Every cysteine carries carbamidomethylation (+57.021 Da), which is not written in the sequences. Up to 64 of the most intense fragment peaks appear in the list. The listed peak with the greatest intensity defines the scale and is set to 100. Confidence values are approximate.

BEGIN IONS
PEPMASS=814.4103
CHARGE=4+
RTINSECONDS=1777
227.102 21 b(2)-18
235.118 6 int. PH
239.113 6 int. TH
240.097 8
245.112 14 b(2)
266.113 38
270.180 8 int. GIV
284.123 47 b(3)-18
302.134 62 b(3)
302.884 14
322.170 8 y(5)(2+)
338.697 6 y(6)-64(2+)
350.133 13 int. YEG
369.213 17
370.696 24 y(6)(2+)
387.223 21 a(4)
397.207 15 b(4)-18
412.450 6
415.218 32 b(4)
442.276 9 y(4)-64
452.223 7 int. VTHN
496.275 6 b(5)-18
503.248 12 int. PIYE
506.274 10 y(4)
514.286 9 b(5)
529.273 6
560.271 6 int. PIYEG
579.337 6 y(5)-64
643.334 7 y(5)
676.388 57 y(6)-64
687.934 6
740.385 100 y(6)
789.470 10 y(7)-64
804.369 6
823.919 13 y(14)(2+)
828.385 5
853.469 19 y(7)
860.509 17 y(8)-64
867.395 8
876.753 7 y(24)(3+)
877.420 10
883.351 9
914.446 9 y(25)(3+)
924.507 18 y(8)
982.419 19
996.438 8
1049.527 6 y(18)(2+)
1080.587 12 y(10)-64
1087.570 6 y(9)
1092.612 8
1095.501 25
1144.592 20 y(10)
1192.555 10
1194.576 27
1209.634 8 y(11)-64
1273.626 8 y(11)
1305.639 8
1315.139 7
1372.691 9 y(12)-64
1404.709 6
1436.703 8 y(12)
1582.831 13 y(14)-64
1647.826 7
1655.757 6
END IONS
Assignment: (+42.01)-TTGIVLDSGDGVTHNVPIYEGYALPHAIM(+15.99)R (85%); alternatively something unlisted (15%)
PTMs: acetylation on the N-terminus and oxidation on M29
Mass error: +1.3 ppm
Bond coverage: 16 of 29
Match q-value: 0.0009
Precursor neutral mass: 3253.612 Da
Order taken from the database: T1-T2, D7-V12, T13-V16, P17-I18, A27-R30

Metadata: Sample organism: Mus musculus. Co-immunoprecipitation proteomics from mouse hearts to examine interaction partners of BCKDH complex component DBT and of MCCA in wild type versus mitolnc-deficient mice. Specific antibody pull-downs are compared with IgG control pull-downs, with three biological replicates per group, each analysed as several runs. Sample details: genotype: wild type; treatment: IgG control pull-down. Digestion was done with trypsin. Tandem mass spectra were obtained on Q Exactive by means of HCD fragmentation.